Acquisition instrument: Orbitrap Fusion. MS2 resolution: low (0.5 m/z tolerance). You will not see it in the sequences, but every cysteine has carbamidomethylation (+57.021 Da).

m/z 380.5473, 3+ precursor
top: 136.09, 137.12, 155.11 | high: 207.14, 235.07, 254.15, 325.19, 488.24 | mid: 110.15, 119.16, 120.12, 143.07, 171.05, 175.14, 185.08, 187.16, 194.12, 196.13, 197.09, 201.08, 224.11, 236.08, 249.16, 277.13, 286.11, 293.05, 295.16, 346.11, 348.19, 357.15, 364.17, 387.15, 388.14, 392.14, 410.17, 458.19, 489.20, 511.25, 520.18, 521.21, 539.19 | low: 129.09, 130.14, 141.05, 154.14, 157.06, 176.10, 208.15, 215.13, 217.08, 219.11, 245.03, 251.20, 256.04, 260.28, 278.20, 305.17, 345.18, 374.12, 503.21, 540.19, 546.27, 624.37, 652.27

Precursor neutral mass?
With 1.00728 as the proton mass, (m/z − 1.00728) × 3 = 1138.620 Da.

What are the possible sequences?
1) K(+8)GTDELYAVK(+8) (0.99)

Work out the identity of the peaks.
imm Y 136.09 | y1 155.11 | b2 194.12 | y2 254.15 | b3-H2O 277.13 | b3 295.16 | y3 325.19 | b4-H2O 392.14 | b4 410.17 | y4 488.24 | y4 13C 489.20 | b5-H2O 521.21 | b5 539.19 | b5 13C 540.19 | b6 652.27

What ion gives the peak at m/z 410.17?
mz=410.17; ion=b4; description=the first 4 residues (KGTD), charge 1+

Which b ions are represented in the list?
b2, b3, b4, b5 and b6.